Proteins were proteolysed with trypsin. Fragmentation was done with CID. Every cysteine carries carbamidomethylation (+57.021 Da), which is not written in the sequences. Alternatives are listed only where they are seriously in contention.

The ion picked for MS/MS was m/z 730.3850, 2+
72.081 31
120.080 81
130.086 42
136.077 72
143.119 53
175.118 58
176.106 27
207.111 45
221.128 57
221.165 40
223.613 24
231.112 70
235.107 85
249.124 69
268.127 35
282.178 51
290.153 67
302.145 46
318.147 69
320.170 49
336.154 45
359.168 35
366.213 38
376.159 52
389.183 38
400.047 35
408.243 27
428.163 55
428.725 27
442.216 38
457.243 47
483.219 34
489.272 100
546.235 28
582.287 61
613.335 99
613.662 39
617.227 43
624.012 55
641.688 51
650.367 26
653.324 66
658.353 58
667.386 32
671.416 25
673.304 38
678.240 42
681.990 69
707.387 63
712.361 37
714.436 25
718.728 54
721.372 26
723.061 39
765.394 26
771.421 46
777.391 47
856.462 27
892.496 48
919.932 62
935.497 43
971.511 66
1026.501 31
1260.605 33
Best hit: AYTFVIDFNNKK
Certainty: confident, 98%
Modifications: none
Chemical formula: C69H102N16O19
Mass error: +3.2 ppm
Precursor neutral mass: 1458.755 Da
Ion assignments: [(72.081, "V immonium"), (120.080, "F immonium"), (130.086, "y1-NH3"), (136.077, "Y immonium"), (207.111, "a2"), (235.107, "b2"), (318.147, "b3-H2O"), (336.154, "b3"), (376.159, "FNN internal"), (483.219, "b4"), (489.272, "y8 2+"), (582.287, "b5"), (613.335, "y10 2+"), (650.367, "y5"), (721.372, "p-H2O 2+"), (765.394, "y6")]